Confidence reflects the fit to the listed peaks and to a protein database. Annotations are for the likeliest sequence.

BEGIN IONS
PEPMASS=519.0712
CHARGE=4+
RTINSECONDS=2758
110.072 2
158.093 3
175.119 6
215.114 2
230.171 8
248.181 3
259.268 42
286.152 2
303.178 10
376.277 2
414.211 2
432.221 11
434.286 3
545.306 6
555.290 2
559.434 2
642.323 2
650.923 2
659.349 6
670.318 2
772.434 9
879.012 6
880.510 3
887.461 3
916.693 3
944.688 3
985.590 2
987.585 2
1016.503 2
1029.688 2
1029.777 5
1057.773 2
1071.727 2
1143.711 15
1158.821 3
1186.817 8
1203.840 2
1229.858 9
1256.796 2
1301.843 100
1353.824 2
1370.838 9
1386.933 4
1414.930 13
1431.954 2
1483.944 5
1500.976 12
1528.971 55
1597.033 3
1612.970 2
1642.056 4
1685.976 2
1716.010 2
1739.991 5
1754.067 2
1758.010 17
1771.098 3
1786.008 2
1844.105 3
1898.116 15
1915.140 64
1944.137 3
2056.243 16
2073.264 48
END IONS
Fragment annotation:
175.119 y1
303.178 y3
432.221 y4
545.306 y5
659.349 y6
772.434 y7
887.461 y8
1016.503 y9
944.688 b2
1057.773 b3
1186.817 b4
1301.843 b5
1414.930 b6
1528.971 b7
1642.056 b8
1771.098 b9
158.093 y1-NH3
215.114 y2-NH3
286.152 y3-NH3
414.211 y4-H2O
642.323 y6-NH3
1754.067 b9-NH3
559.434 a1
916.693 a2
1029.777 a3
1158.821 a4
1386.933 a6
1500.976 a7
2073.264 precursor
230.171 whole tag
Match: [TMT6plex]-K[TMT6plex]K[TMT6plex]IEDLNIEAGR
Estimated probability: 0.99
Modifications: a TMT 6/10/11-plex tag on the N-terminus, a TMT 6/10/11-plex tag on K1 and a TMT 6/10/11-plex tag on K2
Precursor error: -0.3 ppm
Matched intensity: 57%
Bonds covered: 9 of 11
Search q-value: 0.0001
Protein match: Probable endonuclease 4 (nfo, P54476)
Residues: 44-55
Measured neutral mass: 2072.256 Da
Residues whose order the peaks leave open: K1-K2, A10-G11

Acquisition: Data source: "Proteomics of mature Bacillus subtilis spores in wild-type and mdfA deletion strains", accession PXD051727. Taxonomy: Bacillus subtilis PY79. Experimental condition: strain: PY79; material: mature spores; extract: high pH reversed-phase peptide fraction; fraction: 5. Proteolysis was carried out with trypsin. Instrument for these spectra: Orbitrap Fusion.